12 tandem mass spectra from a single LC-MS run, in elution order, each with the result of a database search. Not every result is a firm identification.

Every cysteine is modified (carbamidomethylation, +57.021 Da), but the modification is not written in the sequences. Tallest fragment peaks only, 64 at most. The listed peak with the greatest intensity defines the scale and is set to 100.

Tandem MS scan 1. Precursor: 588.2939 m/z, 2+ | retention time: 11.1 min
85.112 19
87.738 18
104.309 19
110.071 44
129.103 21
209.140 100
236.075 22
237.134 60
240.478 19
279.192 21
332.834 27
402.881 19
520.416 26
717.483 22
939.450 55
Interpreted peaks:
110.071	H immonium
129.103	y1-H2O
209.140	a2
237.134	b2
939.450	y9
Peptide call: HVYQTGTANGK
P(correct): 0.60
Measured neutral mass: 1174.573 Da

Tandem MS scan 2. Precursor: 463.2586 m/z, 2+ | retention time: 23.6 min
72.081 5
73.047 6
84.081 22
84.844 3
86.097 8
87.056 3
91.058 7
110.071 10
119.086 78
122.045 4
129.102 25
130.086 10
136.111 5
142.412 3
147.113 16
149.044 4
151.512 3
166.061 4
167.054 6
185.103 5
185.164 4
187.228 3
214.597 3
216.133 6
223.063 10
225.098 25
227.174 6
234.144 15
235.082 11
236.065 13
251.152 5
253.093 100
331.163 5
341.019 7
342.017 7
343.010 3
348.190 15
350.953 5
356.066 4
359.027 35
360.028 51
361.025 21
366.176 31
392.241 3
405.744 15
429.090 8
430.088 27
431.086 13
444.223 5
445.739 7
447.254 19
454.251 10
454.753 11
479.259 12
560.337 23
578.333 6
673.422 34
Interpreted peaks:
72.081	V immonium
84.081	K-NH3 immonium
86.097	L/I immonium
87.056	N immonium
110.071	H immonium
129.102	y1-H2O
130.086	y1-NH3
147.113	y1
216.133	y2-H2O
225.098	a2
227.174	internal LI
234.144	y2
235.082	b2-H2O
251.152	internal HL
253.093	b2
331.163	y3-NH3
348.190	y3
366.176	b3
405.744	y7++
447.254	y4
454.251	precursor-H2O++
454.753	precursor-H2O++ isotope
479.259	b4
560.337	y5
578.333	b5
673.422	y6
Peptide call: DHLIVNSK
P(correct): 0.99
Modified residues: none; Mass error: -0.3 ppm; Protein's organism: Bacillus atrophaeus; Measured neutral mass: 924.503 Da; Residues whose order the peaks leave open: none

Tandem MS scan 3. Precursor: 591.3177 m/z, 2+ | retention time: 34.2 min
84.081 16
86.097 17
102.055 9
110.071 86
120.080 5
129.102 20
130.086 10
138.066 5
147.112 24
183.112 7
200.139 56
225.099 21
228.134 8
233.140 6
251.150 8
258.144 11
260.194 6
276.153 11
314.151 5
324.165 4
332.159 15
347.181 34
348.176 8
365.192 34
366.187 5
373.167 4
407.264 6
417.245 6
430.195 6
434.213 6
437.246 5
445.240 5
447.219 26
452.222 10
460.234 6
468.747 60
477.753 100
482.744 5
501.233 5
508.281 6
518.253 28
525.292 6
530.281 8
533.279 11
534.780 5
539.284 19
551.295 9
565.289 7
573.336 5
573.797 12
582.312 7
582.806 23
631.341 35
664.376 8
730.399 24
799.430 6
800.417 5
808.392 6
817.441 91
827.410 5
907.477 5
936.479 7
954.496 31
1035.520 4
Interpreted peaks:
84.081	K-NH3 immonium
86.097	L/I immonium
102.055	E immonium
110.071	H immonium
129.102	y1-H2O
130.086	y1-NH3
147.112	y1
200.139	a2
225.099	internal HS
228.134	b2
251.150	internal LH
258.144	y2-H2O
276.153	y2
324.165	internal HSV
347.181	b3-H2O
365.192	b3
373.167	y3-NH3
430.195	y4-NH3
434.213	b4-H2O
447.219	y4
452.222	b4
468.747	y9-H2O++
477.753	y9++
501.233	y5-NH3
518.253	y5
525.292	y10-H2O++
533.279	b5-H2O
551.295	b5
582.312	precursor-H2O++
582.806	precursor-NH3++
631.341	y6
664.376	b6
730.399	y7
799.430	y8-H2O
800.417	y8-NH3
817.441	y8
936.479	y9-H2O
954.496	y9
1035.520	b10
Peptide call: NLHSVLAGNEK
P(correct): 0.99
Modified residues: none; Mass error: +0.7 ppm; Protein's organism: Bacillus atrophaeus; Measured neutral mass: 1180.621 Da; Residues whose order the peaks leave open: N1-L2, G8-N9

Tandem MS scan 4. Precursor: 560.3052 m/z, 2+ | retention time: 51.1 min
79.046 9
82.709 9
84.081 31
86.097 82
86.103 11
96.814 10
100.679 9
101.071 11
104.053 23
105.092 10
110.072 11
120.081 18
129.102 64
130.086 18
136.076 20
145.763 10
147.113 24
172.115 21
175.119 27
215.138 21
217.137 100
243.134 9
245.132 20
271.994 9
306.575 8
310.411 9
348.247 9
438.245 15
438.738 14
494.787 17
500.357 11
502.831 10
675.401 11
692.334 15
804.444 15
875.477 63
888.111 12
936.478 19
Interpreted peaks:
84.081	K-NH3 immonium
86.097	L/I immonium
101.071	Q immonium
104.053	M immonium
175.119	y1
217.137	a2
245.132	b2
438.245	y7++
494.787	y8++
675.401	y5
804.444	y6
875.477	y7
Peptide call: MIAEQIMKR
P(correct): 0.99
Modified residues: none; Mass error: +1.6 ppm; Protein's organism: Bacillus atrophaeus; Measured neutral mass: 1118.596 Da; Residues whose order the peaks leave open: Q5-K8

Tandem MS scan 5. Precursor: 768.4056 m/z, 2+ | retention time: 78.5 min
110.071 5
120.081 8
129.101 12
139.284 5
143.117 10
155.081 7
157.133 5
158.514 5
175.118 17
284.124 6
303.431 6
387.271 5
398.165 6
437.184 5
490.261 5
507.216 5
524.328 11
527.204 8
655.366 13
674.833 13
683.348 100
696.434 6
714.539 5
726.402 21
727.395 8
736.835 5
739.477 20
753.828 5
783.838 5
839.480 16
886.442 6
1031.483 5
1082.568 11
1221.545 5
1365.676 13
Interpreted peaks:
110.071	H immonium
143.117	a2
155.081	internal PG
175.118	y1
284.124	internal PGE
387.271	y3
398.165	internal PGEN
524.328	y4
527.204	internal PGENE
655.366	y5
674.833	y12-NH3++
683.348	y12++
726.402	y6
839.480	y7
1082.568	y9
1365.676	y12
Peptide call: AVPGENELAMHLVR
P(correct): 0.99
Modified residues: none; Mass error: +2.6 ppm; Protein's organism: Bacillus atrophaeus; Measured neutral mass: 1534.797 Da; Residues whose order the peaks leave open: A1-V2, P3-E5, N6-E7, L12-V13

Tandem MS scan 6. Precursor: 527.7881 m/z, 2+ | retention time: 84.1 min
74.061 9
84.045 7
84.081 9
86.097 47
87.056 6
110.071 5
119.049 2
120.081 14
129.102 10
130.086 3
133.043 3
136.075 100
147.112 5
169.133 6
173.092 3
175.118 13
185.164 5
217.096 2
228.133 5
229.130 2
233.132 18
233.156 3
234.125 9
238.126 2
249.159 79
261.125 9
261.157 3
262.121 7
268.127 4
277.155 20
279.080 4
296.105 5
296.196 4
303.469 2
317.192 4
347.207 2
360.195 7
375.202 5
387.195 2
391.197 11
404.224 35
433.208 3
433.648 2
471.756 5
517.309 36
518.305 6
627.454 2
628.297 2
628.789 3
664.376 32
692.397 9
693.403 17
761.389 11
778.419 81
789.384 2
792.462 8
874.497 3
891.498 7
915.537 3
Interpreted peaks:
86.097	L/I immonium
87.056	N immonium
120.081	F immonium
136.075	Y immonium
175.118	y1
228.133	internal LN
229.130	y2-NH3
249.159	a2
261.157	internal FI
277.155	b2
317.192	y3
375.202	internal LNF
387.195	y4-NH3
391.197	b3
404.224	y4
517.309	y5
664.376	y6
761.389	y7-NH3
778.419	y7
891.498	y8
Peptide call: YLNFISAAR
P(correct): 0.99
Modified residues: none; Mass error: +0.9 ppm; Protein's organism: Bacillus atrophaeus; Measured neutral mass: 1053.562 Da; Residues whose order the peaks leave open: none

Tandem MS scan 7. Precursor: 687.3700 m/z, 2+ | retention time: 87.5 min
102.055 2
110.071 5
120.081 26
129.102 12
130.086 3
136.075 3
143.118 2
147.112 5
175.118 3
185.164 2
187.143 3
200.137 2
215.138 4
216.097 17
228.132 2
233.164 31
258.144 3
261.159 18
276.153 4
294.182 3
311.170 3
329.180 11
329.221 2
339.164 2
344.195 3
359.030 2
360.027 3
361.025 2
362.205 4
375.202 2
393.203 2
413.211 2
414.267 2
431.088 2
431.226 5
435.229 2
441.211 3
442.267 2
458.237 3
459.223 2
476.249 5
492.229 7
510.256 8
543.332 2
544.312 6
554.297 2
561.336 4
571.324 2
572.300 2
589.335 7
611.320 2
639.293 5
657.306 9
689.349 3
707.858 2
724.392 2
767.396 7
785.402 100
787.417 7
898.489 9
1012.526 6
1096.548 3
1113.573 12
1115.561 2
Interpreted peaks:
102.055	E immonium
120.081	F immonium
129.102	y1-H2O
130.086	y1-NH3
147.112	y1
187.143	internal LT-CO
200.137	internal NL-CO
215.138	internal LT
216.097	internal TN
228.132	internal NL
233.164	a2
258.144	y2-H2O
261.159	b2
276.153	y2
294.182	internal PPV
311.170	internal LTN-H2O
329.180	internal LTN
344.195	b3-H2O
362.205	b3
393.203	y7++
442.267	internal LTNL
458.237	b4-H2O
459.223	b4-NH3
476.249	b4
492.229	y4
510.256	internal PPVTD
561.336	a5
571.324	b5-H2O
572.300	b5-NH3
589.335	b5
639.293	internal PPVTDE
767.396	y7-H2O
785.402	y7
898.489	y8
1012.526	y9
1096.548	y10-NH3
1113.573	y10
Peptide call: FLTNLPPVTDEK
P(correct): 0.99
Modified residues: none; Mass error: +1.2 ppm; Protein's organism: Bacillus atrophaeus; Measured neutral mass: 1372.725 Da; Residues whose order the peaks leave open: F1-L2, P6-V8, T9-D10

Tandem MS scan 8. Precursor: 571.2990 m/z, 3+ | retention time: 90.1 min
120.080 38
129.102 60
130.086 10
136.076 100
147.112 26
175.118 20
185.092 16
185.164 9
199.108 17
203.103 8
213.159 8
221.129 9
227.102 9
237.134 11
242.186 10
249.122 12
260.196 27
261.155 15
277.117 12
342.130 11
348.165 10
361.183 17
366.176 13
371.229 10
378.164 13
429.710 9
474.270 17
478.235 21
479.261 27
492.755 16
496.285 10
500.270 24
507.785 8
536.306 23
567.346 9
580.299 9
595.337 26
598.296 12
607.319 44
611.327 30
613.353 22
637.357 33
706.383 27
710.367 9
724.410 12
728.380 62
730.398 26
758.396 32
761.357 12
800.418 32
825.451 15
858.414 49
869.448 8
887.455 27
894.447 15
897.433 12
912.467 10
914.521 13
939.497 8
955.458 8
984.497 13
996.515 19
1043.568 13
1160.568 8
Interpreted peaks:
120.080	F immonium
129.102	y1-H2O
130.086	y1-NH3
136.076	Y immonium
147.112	y1
185.092	internal PS
221.129	internal TF-CO
242.186	b2
249.122	internal TF
260.196	y2
277.117	internal FE
371.229	b3
378.164	internal TFE
492.755	y8++
500.270	b4
536.306	y4
595.337	b5-H2O
598.296	y10-NH3++
613.353	b5
637.357	y5
710.367	b6-H2O
728.380	b6
800.418	y6
869.448	y7-H2O
887.455	y7
894.447	b8-H2O
912.467	b8
984.497	y8
Peptide call: KLEEIDPSYTFEIK
P(correct): 0.99
Modified residues: none; Mass error: +2.1 ppm; Protein's organism: Bacillus atrophaeus; Measured neutral mass: 1710.875 Da; Residues whose order the peaks leave open: K1-L2, F11-E12

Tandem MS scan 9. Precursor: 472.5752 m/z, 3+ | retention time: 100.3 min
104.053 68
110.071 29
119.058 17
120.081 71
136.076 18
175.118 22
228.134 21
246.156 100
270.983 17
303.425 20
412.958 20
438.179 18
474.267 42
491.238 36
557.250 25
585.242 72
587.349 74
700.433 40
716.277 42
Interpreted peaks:
104.053	M immonium
110.071	H immonium
120.081	F immonium
175.118	y1
246.156	y2
438.179	b4
474.267	y4
557.250	a5
585.242	b5
587.349	y5
700.433	y6
716.277	b6
Peptide call: HGENFMILLDAR
P(correct): 0.99
Modified residues: none; Mass error: +0.7 ppm; Protein's organism: Bacillus atrophaeus; Measured neutral mass: 1414.704 Da; Residues whose order the peaks leave open: H1-N4, L9-D10

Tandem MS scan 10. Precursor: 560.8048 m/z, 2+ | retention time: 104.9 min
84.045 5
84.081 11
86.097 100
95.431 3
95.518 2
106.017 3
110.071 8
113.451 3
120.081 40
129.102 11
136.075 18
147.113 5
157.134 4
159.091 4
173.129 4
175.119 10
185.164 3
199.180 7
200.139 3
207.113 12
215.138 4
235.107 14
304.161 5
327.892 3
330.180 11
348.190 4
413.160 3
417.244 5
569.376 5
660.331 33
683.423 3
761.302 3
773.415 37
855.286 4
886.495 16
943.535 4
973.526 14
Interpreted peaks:
84.045	E-H2O immonium
86.097	L/I immonium
120.081	F immonium
175.119	y1
207.113	a2
235.107	b2
304.161	y2
330.180	b3-H2O
348.190	b3
417.244	y3
660.331	y5
773.415	y6
886.495	y7
973.526	y8
Peptide call: FSILNELER
P(correct): 0.99
Modified residues: none; Mass error: +2.3 ppm; Protein's organism: Bacillus atrophaeus; Measured neutral mass: 1119.595 Da; Residues whose order the peaks leave open: N5-E6

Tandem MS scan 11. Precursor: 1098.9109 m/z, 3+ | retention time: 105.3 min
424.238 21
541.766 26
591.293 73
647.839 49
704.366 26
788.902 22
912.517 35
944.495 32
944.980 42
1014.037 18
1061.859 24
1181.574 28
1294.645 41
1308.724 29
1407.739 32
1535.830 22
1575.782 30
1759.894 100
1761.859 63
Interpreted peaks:
541.766	b8++
591.293	b9++
647.839	b10++
704.366	b11++
944.495	y16++
1181.574	b9
1294.645	b10
1308.724	y22++
1407.739	b11
1535.830	b12
1575.782	y13
1759.894	y15
Peptide call: LYQHHQFQVIIKPSPDNIQELYLDSLR
P(correct): 0.90
Modified residues: none; Mass error: -2.7 ppm; Protein's organism: Bacillus atrophaeus; Measured neutral mass: 3293.711 Da; Residues whose order the peaks leave open: L1-H5, Q6-Q8, P13-S14, P15-R27

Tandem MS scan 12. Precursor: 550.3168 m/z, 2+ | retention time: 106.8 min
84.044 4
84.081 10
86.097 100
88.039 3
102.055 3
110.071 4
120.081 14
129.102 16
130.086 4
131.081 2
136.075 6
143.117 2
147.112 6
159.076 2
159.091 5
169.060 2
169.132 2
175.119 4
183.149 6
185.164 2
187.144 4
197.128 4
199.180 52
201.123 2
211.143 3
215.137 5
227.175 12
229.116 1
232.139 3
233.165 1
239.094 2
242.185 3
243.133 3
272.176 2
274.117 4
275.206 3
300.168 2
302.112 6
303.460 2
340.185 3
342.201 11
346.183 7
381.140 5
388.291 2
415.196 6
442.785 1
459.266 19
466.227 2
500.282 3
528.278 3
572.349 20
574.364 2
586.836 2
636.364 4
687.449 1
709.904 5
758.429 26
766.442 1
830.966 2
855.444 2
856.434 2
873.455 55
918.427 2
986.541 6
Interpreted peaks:
86.097	L/I immonium
88.039	D immonium
159.091	W immonium
175.119	y1
199.180	a2
201.123	internal ID-CO
227.175	b2
229.116	internal ID
232.139	y2
272.176	internal WI-CO
274.117	internal DW-CO
300.168	internal WI
302.112	internal DW
342.201	b3
346.183	y3
415.196	internal IDW
459.266	y4
500.282	a4
528.278	b4
572.349	y5
758.429	y6
855.444	y7-H2O
856.434	y7-NH3
873.455	y7
986.541	y8
Peptide call: IIDWILNGR
P(correct): 0.99
Modified residues: none; Mass error: +0.4 ppm; Protein's organism: Bacillus atrophaeus; Measured neutral mass: 1098.619 Da; Residues whose order the peaks leave open: none

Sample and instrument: The biological material was derived from Bacillus atrophaeus ATCC 9372. Sample conditions: strain: ATCC 9372; material: spores; extract: SDS-PAGE single band, trypsin digest. Enzyme used for proteolysis: trypsin. These spectra were measured on Q Exactive HF.